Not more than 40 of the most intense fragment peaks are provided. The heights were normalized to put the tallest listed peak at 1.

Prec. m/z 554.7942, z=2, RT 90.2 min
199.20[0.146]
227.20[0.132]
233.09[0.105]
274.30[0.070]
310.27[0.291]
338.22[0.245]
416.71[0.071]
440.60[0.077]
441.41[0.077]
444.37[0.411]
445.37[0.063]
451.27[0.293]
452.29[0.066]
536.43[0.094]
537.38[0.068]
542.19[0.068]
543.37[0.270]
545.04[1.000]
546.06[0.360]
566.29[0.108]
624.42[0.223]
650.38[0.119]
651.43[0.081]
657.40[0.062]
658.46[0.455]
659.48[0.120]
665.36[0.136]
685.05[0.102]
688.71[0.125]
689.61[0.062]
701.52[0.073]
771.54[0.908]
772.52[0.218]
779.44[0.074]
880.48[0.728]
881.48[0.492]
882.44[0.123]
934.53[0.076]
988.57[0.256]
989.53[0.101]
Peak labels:
274.30,y2 +VR
444.37,y4 +GL
543.37,y5 +V
658.46,y6 +D
771.54,y7 +L
338.22,b2 +C[Propionamide]Y
451.27,b3 +L
566.29,b4 +D
665.36,b5 +V
310.27,a2
445.37,y4 M+1
452.29,b3 M+1
659.48,y6 M+1
772.52,y7 M+1
Rank 1: C[Propionamide]YLDVGLVR (70%)
Precursor neutral mass: 1107.574 Da

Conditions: The sample is from Magallana gigas. Conditions of this sample: material: gill mitochondria; extract: phosphoprotein-enriched mitochondrial proteins. Protein cleavage by trypsin. Peptide fragmentation: CID. Expect fragment mass errors of up to 0.5 m/z.